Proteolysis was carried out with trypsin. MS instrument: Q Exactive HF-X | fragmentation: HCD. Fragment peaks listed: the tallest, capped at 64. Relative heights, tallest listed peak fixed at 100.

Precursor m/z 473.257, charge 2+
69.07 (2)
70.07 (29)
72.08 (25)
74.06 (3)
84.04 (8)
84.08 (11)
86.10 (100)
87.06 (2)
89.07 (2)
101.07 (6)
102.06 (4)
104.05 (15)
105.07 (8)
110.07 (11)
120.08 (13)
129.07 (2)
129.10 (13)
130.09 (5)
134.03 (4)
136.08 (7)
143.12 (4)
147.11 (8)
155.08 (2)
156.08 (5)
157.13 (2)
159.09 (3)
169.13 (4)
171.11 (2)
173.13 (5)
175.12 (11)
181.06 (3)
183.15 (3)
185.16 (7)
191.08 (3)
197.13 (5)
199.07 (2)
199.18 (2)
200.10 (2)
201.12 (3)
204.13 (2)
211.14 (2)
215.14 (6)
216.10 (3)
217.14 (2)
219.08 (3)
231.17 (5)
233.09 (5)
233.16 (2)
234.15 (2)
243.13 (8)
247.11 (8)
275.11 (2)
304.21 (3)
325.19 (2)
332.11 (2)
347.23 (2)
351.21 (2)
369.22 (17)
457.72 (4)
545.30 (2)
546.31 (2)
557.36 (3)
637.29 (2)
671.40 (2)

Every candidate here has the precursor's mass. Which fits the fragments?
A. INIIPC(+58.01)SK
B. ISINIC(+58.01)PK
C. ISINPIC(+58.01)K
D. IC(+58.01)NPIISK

Best fit: D
Tally of matched b and y ions: 2 for A, 2 for B, 2 for C and 6 for D.

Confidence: 99%
Peak identities: Imm-L/I at 86.10, Imm-P at 70.07, y1-H2O at 129.10, Imm-K-NH3 at 84.08, y1 at 147.11, a2 at 247.11, y1-NH3 at 130.09, y5 at 557.36, NPI internal at 325.19, Imm-N at 87.06, y6 at 671.40, y3 at 347.23, b2 at 275.11, y2 at 234.15